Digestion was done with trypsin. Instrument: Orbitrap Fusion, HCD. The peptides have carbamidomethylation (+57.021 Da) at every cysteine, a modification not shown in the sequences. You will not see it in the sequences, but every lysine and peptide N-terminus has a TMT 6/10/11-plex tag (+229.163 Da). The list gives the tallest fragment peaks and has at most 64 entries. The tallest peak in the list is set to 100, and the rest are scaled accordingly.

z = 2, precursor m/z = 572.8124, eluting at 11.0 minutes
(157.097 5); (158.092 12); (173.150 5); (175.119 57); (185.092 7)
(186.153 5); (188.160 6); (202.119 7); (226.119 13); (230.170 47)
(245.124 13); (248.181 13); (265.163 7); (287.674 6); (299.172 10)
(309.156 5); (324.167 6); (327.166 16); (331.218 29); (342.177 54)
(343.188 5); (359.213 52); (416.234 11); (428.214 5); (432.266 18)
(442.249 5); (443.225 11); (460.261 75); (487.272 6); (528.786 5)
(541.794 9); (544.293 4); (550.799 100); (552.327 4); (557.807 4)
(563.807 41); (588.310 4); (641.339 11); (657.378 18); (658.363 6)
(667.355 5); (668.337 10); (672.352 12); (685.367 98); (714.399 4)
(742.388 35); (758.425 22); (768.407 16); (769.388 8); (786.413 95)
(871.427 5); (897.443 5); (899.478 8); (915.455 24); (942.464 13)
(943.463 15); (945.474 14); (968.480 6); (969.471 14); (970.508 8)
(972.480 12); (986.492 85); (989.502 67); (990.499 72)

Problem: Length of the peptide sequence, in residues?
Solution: 8 residues in total.

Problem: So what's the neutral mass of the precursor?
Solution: The calculation (m/z − 1.00728) × 2 returns 1143.610 Da.

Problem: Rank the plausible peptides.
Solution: ETPQTPSR, probability 98%

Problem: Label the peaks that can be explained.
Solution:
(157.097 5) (int PS-28); (158.092 12) (y(1)-17); (173.150 5) (?); (175.119 57) (y(1)); (185.092 7) (int PS)
(186.153 5) (?); (188.160 6) (?); (202.119 7) (?); (226.119 13) (int PQ); (230.170 47) (whole tag)
(245.124 13) (y(2)-17); (248.181 13) (?); (265.163 7) (?); (287.674 6) (?); (299.172 10) (?)
(309.156 5) (int TPQ-18); (324.167 6) (?); (327.166 16) (int TPQ); (331.218 29) (a(1)); (342.177 54) (y(3)-17)
(343.188 5) (y(6)(2+)); (359.213 52) (b(1)); (416.234 11) (?); (428.214 5) (int TPQT); (432.266 18) (a(2))
(442.249 5) (b(2)-18); (443.225 11) (y(4)-17); (460.261 75) (b(2)); (487.272 6) (?); (528.786 5) (?)
(541.794 9) (?); (544.293 4) (?); (550.799 100) (?); (552.327 4) (?); (557.807 4) (?)
(563.807 41) (precursor-18(2+)); (588.310 4) (y(5)); (641.339 11) (?); (657.378 18) (a(4)); (658.363 6) (?)
(667.355 5) (b(4)-18); (668.337 10) (b(4)-17); (672.352 12) (?); (685.367 98) (b(4)); (714.399 4) (?)
(742.388 35) (?); (758.425 22) (a(5)); (768.407 16) (b(5)-18); (769.388 8) (b(5)-17); (786.413 95) (b(5))
(871.427 5) (?); (897.443 5) (?); (899.478 8) (?); (915.455 24) (?); (942.464 13) (?)
(943.463 15) (?); (945.474 14) (?); (968.480 6) (?); (969.471 14) (?); (970.508 8) (b(7))
(972.480 12) (?); (986.492 85) (?); (989.502 67) (?); (990.499 72) (?)

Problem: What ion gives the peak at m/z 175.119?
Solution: The peak at m/z 175.119 is y(1): the last residue (R), charge 1+.

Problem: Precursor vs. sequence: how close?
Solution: By calculation the m/z is 572.8116, which means an error of +1.4 ppm.